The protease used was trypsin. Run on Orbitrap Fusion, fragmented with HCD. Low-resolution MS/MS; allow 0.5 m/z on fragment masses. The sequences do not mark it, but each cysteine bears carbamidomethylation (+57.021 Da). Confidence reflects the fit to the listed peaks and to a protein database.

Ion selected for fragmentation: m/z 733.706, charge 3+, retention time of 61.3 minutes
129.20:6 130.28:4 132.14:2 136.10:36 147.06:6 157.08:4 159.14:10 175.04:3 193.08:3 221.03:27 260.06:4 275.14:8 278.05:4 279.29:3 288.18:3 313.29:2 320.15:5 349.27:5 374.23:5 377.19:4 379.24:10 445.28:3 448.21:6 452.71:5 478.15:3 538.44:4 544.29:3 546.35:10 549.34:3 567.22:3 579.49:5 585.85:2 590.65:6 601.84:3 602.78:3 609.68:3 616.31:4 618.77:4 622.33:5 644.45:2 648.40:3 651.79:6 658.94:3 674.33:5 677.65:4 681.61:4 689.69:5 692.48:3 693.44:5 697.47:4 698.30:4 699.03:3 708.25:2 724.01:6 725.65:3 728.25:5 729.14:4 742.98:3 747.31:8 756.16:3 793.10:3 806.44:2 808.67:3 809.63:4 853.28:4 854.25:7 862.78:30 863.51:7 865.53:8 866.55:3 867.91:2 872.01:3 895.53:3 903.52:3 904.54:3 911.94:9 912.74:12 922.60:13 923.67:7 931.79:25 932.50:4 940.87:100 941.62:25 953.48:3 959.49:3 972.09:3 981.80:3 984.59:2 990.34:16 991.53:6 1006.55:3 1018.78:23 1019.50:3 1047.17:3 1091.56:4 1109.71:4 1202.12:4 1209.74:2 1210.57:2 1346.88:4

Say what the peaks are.
y18^2	940.87
imm Y	136.10
y16^2	862.78
b2	221.03
y18-H2O^2 or y18-NH3^2	931.79
y20^2	1018.78
y19^2 or b10	990.34
y9	922.60
imm W	159.14
y3	379.24
b11^2	546.35
y17^2	911.94
y8	865.53
y9 M+1	923.67
y1	147.06
b3	320.15
b4	377.19
y2	278.05
a2	193.08
y4	478.15
y8 M+1	866.55

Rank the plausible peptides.
YGVGVGRPGFTWGGTQTVTMK (99%)

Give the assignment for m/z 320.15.
Peak at m/z 320.15, assigned b3: the first 3 residues (YGV), charge 1+.